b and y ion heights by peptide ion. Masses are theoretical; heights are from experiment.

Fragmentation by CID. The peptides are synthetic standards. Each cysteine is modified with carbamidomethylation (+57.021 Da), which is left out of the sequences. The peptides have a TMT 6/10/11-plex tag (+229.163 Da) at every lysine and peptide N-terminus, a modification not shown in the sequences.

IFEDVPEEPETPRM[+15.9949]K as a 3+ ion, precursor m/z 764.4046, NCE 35
343.254(14) (b1);439.260(29) (y5++);552.308(100) (y7++);616.829(57) (y8++);619.365(14) (b3);
729.877(43) (y10++);734.392(100) (b4);779.411(71) (y11++);833.461(57) (b5);974.980(43) (y14++);
1059.556(43) (b7);1188.599(57) (b8)

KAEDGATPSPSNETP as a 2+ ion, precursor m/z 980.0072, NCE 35
547.236(1) (y5);566.324(1) (b7++);587.428(4) (b1);614.851(1) (b8++);644.289(11) (y6);
658.465(7) (b2);706.893(3) (b10++);731.321(1) (y7);750.409(11) (b11++);787.508(11) (b3);
807.430(24) (b12++);828.373(20) (y8);871.952(47) (b13++);902.535(47) (b4);922.476(100) (b14++);
929.421(10) (y9);959.556(6) (b5);1030.593(12) (b6);1057.480(6) (y11);1131.641(35) (b7);
1172.507(1) (y12);1315.726(18) (b9)

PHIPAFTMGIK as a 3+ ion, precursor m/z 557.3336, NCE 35
337.713(1) (b4++);339.215(3) (y4++);373.232(10) (b5++);376.276(60) (y1);389.738(4) (y5++);
446.766(15) (b6++);463.273(3) (y6++);464.282(4) (b2);489.360(46) (y2);497.290(47) (b7++);
498.791(4) (y7++);546.381(68) (y3);547.318(40) (y8++);562.810(3) (b8++);577.366(31) (b3);
591.321(100) (b9++);603.860(1) (y9++);647.863(47) (b10++);677.422(21) (y4);745.456(3) (b5);
778.469(9) (y5);892.524(6) (b6);993.572(3) (b7)

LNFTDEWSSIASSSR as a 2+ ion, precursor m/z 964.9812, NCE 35
343.254(12) (b1);349.183(2) (y3);436.215(6) (y4);457.297(14) (b2);490.743(5) (y9++);
507.252(9) (y5);555.265(2) (y10++);604.366(13) (b3);620.336(5) (y6);663.302(1) (y12++);
705.413(12) (b4);707.368(8) (y7);736.836(2) (y13++);793.858(3) (y14++);794.400(15) (y8);
820.440(100) (b5);949.483(37) (b6);980.480(32) (y9);1109.522(89) (y10);1135.562(11) (b7);
1222.594(7) (b8);1224.549(15) (y11);1309.626(10) (b9);1325.597(24) (y12);1422.710(8) (b10);
1472.665(13) (y13);1493.747(12) (b11);1580.779(4) (b12);1586.708(35) (y14);1667.811(1) (b13);
1754.844(10) (b14)

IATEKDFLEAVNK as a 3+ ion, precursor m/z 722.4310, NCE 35
330.716(3) (y4++);343.254(15) (b1);376.276(33) (y1);414.291(11) (b2);490.319(26) (y2);
501.323(5) (b5++);515.339(4) (b3);525.313(5) (y7++);558.837(100) (b6++);582.827(3) (y8++);
589.387(20) (y3);632.371(25) (b7++);644.382(9) (b4);660.424(52) (y4);688.913(86) (b8++);
753.434(48) (b9++);761.456(11) (y9++);788.953(30) (b10++);789.467(40) (y5);825.977(4) (y10++);
838.487(29) (b11++);876.501(3) (y11++);895.509(27) (b12++);902.551(9) (y6);912.019(39) (y12++);
1001.640(2) (b5);1049.619(27) (y7);1116.667(4) (b6);1164.646(2) (y8);1376.819(1) (b8);
1576.899(1) (b10);1675.967(1) (b11)

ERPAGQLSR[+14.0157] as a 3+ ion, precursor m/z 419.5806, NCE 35
138.587(1) (y2++);189.135(62) (y1);195.129(2) (y3++);258.161(52) (b2++);259.158(9) (y4++);
276.167(30) (y2);287.669(12) (y5++);306.687(8) (b3++);323.188(6) (y6++);342.206(33) (b4++);
359.213(33) (b1);370.716(75) (b5++);371.714(36) (y7++);389.251(82) (y3);434.746(32) (b6++);
449.764(35) (y8++);491.288(33) (b7++);515.314(29) (b2);517.309(55) (y4);534.804(100) (b8++);
574.331(62) (y5);612.367(3) (b3);645.368(15) (y6);683.404(5) (b4);740.425(3) (b5);
742.421(37) (y7);868.484(3) (b6);898.522(5) (y8);981.568(2) (b7)